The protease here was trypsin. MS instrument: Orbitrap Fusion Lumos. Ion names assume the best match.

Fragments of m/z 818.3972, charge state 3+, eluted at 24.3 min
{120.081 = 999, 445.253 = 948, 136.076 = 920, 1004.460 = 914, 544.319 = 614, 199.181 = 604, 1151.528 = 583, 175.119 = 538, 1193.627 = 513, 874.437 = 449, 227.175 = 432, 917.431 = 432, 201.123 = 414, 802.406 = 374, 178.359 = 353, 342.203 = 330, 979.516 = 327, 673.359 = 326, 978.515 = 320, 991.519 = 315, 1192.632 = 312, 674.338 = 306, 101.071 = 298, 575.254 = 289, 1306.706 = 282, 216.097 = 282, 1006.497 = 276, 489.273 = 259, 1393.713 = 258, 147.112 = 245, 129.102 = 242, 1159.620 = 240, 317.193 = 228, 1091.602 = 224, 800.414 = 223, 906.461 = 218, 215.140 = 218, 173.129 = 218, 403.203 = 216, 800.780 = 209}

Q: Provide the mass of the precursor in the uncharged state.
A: Applying (m/z − 1.00728) × 3 yields 2452.170 Da.

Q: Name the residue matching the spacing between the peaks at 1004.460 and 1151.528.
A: The gap equals 147.068 and corresponds to phenylalanine (F), which has a residue mass of 147.068.

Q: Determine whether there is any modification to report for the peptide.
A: None.

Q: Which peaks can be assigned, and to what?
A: 175.119 is y1 +R, 317.193 is y3 +AA, 445.253 is y5 +GA, 544.319 is y6 +V, 673.359 is y7 +E, 802.406 is y8 +E, 917.431 is y9 +D, 1004.460 is y10 +S, 1151.528 is y11 +F, 227.175 is b2 +LI, 342.203 is b3 +D, 489.273 is b4 +F, 199.181 is a2, 216.097 is int SQ, 101.071 is immonium Q, 120.081 is immonium F

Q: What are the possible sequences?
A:
  LIDFLQEEVSQFSDEEVGAAAR, 99%

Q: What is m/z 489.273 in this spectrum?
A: That's b4 at m/z 489.273, in other words the first 4 residues (LIDF), charge 1+.

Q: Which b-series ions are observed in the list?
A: b2, b3 and b4.

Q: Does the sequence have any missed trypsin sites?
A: None present.